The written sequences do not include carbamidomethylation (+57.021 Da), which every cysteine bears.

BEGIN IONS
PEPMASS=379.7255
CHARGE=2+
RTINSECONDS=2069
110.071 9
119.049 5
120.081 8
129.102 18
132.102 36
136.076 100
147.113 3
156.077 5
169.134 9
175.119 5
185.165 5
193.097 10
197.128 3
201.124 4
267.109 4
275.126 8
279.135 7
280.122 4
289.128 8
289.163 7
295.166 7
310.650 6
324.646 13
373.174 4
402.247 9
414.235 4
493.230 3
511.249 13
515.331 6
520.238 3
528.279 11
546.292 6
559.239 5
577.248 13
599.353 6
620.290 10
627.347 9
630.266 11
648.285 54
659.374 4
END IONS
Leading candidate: KEGVNVI
Probability correct: 95%
Precursor error: +4.0 ppm | Share of listed intensity explained: 17% | Protein's organism: Danio rerio | Observed mass: 757.436 Da | Cleavage: one end was not made by the enzyme
Interpreted peaks: y1 132.102, b4 414.235, b5-NH3 511.249, b5 528.279, a6 599.353, b6 627.347

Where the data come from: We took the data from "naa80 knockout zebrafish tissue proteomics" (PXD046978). The sample was obtained from Danio rerio. Sample conditions: material: gut; genotype: wild type. enzyme=trypsin. Run on Orbitrap Exploris 480, fragmented with HCD.